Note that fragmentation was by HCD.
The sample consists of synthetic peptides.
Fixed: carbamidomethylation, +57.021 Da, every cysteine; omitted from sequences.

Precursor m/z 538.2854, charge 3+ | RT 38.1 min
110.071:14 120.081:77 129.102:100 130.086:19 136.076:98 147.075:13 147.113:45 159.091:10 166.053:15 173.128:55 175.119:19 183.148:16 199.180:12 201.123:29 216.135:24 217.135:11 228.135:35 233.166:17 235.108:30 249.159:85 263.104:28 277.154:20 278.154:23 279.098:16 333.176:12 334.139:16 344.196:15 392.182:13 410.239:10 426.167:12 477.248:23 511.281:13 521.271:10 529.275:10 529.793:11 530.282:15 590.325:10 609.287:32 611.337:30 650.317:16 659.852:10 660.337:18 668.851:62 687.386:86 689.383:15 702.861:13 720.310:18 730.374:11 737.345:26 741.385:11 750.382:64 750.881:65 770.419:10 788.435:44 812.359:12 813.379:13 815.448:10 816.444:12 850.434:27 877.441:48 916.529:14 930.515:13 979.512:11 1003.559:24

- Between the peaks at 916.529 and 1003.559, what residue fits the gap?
  With a residue mass of 87.032, serine (S) matches the gap of 87.030.

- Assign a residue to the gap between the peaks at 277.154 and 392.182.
  Spacing 115.028 -> aspartate (D), residue mass 115.027.

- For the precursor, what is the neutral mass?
  The m/z less the proton mass (1.00728), all multiplied by 3, is 1611.834 Da.

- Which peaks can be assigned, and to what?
  * 147.113 = y1 +K
* 278.154 = y2 +M
* 477.248 = y4 +AQ
* 687.386 = y6 +PL
* 344.196 = y6 2+
* 788.435 = y7 +T
* 916.529 = y8 +K
* 1003.559 = y9 +S
* 611.337 = y11 2+ +FA
* 668.851 = y12 2+ +D
* 750.382 = y13 2+ +Y
* 277.154 = b2 +IY
* 392.182 = b3 +D
* 129.102 = y1-H2O
* 130.086 = y1-NH3
* 770.419 = y7-H2O
* 660.337 = y12-NH3 2+
* 249.159 = a2
* 216.135 = internal-SK
* 235.108 = internal-DF-CO
* 263.104 = internal-DF
* 279.098 = internal-YD
* 334.139 = internal-DFA
* 410.239 = internal-PLAQ
* 426.167 = internal-YDF
* 120.081 = immonium F
* 136.076 = immonium Y
* 750.881 = y13 2+ isotope

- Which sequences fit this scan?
  IYDFASKTPLAQMK (confidence 99%)

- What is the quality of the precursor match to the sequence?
  Against the calculated m/z of 538.2850, the error is +0.8 ppm.

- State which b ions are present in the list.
  b2 and b3.

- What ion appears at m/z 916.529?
  The peak at m/z 916.529 is y8: the last 8 residues (KTPLAQMK), charge 1+.

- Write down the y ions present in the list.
  y1, y2, y4, y6, y7, y8, y9, y11, y12 and y13.